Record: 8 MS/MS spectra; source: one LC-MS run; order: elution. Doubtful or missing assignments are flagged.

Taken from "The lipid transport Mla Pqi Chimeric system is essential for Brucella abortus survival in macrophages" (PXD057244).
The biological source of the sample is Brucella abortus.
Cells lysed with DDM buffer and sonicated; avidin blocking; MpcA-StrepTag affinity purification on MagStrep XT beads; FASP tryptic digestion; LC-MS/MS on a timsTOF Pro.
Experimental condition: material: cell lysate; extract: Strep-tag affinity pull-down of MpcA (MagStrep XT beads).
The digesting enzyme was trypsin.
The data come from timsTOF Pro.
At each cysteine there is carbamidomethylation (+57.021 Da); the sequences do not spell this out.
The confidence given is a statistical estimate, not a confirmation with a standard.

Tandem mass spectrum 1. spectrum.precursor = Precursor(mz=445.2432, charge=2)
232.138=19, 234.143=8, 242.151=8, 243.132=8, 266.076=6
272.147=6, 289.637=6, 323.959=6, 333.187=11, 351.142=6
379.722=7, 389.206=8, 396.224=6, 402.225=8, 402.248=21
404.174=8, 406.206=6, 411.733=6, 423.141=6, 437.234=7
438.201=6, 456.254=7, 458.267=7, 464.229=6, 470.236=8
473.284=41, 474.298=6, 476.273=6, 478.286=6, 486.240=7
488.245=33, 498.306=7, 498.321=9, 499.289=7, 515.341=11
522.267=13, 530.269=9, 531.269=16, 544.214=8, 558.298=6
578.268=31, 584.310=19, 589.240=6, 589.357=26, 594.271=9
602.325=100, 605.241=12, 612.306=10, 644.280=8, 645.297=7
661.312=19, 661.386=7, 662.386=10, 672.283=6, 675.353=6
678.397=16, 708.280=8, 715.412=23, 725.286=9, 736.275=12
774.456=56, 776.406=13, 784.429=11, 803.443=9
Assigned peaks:
- 402.248: y3 +QVR
- 473.284: y4 +A
- 602.325: y5 +E
- 715.412: y6 +I
- 488.245: b5
- 456.254: y4-NH3
- 584.310: y5-H2O
- 784.429: y7-H2O
Candidates:
* SSIEAQVR (0.95)
Formula: C36H64N12O14
Error: +6.0 ppm
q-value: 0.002

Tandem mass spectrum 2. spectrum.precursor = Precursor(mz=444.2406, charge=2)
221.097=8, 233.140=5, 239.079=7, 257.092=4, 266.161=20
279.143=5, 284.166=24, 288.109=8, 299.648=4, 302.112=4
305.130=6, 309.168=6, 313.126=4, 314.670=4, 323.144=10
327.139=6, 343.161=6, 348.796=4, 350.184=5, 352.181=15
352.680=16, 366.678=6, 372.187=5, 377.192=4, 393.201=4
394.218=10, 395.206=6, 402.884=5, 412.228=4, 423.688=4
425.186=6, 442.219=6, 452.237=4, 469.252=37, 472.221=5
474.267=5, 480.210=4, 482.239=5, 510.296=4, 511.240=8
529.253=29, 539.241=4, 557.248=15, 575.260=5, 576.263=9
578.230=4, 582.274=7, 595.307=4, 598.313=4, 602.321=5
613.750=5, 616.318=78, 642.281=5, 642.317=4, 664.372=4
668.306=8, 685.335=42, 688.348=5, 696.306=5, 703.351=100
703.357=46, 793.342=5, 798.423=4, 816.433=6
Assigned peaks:
- 284.166: y2 +HK
- 412.228: y3 +Q
- 469.252: y4 +G
- 616.318: y5 +F
- 703.351: y6 +S
- 352.181: y6++
- 816.433: y7 +L
- 266.161: y2-H2O
- 394.218: y3-H2O
- 395.206: y3-NH3
- 685.335: y6-H2O
- 798.423: y7-H2O
- 323.144: int. GQH
Candidates:
* ALSFGQHK (0.99)
Formula: C40H62N12O11
Error: +0.6 ppm
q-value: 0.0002

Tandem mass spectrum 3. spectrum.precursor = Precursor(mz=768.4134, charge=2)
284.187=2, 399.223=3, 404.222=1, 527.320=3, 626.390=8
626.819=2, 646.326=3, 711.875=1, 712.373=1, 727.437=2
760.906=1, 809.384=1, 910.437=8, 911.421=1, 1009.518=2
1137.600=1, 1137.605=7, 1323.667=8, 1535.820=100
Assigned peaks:
- 404.222: y3 +QTR
- 646.326: y5 +NQ
- 809.384: y6 +Y
- 910.437: y7 +T
- 1009.518: y8 +V
- 1137.600: y9 +K
- 626.819: y10++ +D
- 1323.667: y11 +A
- 711.875: y12++ +V
- 399.223: b4
- 527.320: b5 +K
- 626.390: b6 +V
- 727.437: b7 +T
- 1535.820: prec
- 712.373: y12++ iso1
Candidates:
* LVADKVTYNQQTR (0.99)
Formula: C66H110N20O22
Error: +1.2 ppm
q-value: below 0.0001

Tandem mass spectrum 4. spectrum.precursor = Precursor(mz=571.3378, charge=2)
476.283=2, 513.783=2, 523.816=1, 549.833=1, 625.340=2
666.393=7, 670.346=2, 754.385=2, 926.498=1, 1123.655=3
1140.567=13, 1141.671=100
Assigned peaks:
- 476.283: y4
- 666.393: b6
- 670.346: y6-H2O
- 926.498: y8-NH3
- 1141.671: prec
Candidates:
* VVVRPDLSTR (0.60)
* another sequence or form (0.40)

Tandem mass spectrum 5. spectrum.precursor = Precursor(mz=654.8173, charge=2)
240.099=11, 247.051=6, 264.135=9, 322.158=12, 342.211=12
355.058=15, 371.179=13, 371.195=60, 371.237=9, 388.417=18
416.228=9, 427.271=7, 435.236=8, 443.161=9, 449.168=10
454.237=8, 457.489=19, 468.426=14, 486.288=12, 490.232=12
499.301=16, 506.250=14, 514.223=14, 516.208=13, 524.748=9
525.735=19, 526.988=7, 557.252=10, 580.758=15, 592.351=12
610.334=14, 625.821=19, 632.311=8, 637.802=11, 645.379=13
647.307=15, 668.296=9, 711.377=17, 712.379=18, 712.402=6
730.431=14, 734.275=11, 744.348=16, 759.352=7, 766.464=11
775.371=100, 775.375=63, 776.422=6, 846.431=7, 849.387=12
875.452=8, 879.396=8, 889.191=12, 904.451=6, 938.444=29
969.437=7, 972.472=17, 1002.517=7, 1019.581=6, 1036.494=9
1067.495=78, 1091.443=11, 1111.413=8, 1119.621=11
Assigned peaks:
- 322.158: y2 +M[Oxidation]R
- 435.236: y3 +L
- 775.375: y6 +PDQ
- 938.444: y7 +Y
- 371.195: b3 +LEQ
- 499.301: y4-CH4SO
- 711.377: y6-CH4SO
- 524.748: y8-H2O++
Candidates:
* LEQYPDQLM[Oxidation]R (0.90)
Formula: C56H89N15O19S
Error: +1.6 ppm
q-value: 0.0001

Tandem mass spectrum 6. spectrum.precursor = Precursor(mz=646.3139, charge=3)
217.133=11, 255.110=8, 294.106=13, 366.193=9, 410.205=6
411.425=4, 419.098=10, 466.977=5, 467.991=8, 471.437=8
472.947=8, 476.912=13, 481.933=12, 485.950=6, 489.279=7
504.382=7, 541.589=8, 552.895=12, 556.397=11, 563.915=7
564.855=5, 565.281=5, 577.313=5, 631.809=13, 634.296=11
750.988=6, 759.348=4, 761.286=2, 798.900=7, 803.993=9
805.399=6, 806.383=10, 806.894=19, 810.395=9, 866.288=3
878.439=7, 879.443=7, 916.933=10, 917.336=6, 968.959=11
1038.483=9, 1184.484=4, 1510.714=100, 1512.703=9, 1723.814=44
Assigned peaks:
- 878.439: y7
- 1038.483: y8 +C
- 1510.714: y12
- 805.399: y13++ +V
- 1723.814: y14 +N
- 489.279: y4-H2O
- 410.205: b4-NH3
- 879.443: y7 iso1
Candidates:
* NVNVPFDICNQEMTKK (0.90)
Formula: C82H133N23O27S2
Error: +0.8 ppm
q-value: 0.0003

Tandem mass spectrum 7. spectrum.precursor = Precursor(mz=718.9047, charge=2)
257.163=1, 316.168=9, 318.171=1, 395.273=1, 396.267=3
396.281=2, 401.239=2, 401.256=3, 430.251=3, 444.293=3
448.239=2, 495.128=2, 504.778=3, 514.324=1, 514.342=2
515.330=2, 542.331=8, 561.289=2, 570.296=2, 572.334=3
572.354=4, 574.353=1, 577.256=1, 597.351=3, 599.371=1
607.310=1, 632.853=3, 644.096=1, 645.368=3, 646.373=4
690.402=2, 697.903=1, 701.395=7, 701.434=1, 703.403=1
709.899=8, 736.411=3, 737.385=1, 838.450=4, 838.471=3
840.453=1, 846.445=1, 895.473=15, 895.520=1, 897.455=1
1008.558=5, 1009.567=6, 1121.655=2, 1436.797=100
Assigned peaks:
- 444.293: y4
- 515.330: y5 +A
- 572.354: y6 +G
- 701.395: y7 +E
- 838.450: y8 +H
- 895.473: y9 +G
- 448.239: y9++
- 1008.558: y10 +L
- 504.778: y10++
- 1121.655: y11 +I
- 645.368: y13++ +PA
- 316.168: b3 +FPA
- 542.331: b5 +IL
- 736.411: b7 +GH
- 257.163: y2-NH3
- 514.342: a5
- 709.899: prec-H2O++
- 1436.797: prec
Candidates:
* FPAILGHEGAGIVR (0.99)
Formula: C66H105N19O17
Error: +0.9 ppm
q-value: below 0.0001

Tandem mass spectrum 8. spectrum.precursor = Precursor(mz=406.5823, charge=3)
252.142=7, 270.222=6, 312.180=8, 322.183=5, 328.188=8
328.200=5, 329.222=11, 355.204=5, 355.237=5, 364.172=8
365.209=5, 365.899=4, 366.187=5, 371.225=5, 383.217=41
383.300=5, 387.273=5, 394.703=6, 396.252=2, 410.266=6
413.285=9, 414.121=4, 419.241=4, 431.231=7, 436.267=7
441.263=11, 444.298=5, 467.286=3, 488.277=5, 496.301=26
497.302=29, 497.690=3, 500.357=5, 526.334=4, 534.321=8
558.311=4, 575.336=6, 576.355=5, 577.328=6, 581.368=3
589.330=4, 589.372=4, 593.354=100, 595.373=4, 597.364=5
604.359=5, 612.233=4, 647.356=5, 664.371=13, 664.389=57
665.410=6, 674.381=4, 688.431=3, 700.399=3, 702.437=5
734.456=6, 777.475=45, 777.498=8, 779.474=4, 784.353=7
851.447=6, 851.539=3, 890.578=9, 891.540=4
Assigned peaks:
- 312.180: y2 +HR
- 383.217: y3 +A
- 496.301: y4 +L
- 593.354: y5 +P
- 664.389: y6 +A
- 777.475: y7 +L
- 328.188: b3 +IDV
- 366.187: y3-NH3
- 419.241: int. PLAH
Candidates:
* IDVLLAPLAHR (0.99)
Formula: C56H96N16O14
Error: -3.4 ppm
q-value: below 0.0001